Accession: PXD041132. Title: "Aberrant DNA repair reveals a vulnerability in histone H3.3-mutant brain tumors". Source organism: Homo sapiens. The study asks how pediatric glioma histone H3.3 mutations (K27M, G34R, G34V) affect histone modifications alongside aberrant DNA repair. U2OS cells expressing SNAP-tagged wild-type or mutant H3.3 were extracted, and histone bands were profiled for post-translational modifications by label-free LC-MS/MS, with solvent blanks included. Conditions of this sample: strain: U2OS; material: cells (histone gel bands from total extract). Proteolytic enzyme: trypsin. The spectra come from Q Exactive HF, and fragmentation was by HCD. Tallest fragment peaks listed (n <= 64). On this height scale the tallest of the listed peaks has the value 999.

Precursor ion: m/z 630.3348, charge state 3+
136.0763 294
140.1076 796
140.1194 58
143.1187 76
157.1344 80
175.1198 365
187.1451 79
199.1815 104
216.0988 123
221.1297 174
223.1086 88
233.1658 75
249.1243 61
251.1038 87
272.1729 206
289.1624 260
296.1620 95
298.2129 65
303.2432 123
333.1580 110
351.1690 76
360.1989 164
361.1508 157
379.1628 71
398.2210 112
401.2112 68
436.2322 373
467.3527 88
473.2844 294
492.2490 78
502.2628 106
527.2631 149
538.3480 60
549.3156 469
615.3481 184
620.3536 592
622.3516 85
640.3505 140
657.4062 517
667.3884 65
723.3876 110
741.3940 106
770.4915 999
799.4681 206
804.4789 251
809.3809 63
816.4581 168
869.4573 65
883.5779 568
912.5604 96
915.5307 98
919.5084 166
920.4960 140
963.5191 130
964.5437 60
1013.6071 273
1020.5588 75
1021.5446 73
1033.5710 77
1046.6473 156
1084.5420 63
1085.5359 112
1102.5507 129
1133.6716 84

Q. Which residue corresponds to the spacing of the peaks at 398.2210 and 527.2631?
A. The match is glutamate (E): gap 129.0421, residue mass 129.0426.

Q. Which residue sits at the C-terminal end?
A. R, arginine.

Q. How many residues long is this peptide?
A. The peptide has 15 residues.

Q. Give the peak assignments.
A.
175.12: y1
289.16: y2
436.23: y3
549.32: y4
620.35: y5
804.48: y6
919.51: y7
1020.56: y8
398.22: b3
527.26: b4
640.35: b5
741.39: b6
869.46: b7
1085.54: b9
502.26: y8-NH3++
723.39: b6-H2O
233.17: a2

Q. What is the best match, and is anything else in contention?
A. IFHELTQTDK[Propionyl]ALFNR
Estimated probability: 0.90

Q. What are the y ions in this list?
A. y1, y2, y3, y4, y5, y6, y7 and y8.

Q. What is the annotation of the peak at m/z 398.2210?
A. m/z 398.2210: b3, the first 3 residues (IFH), charge 1+.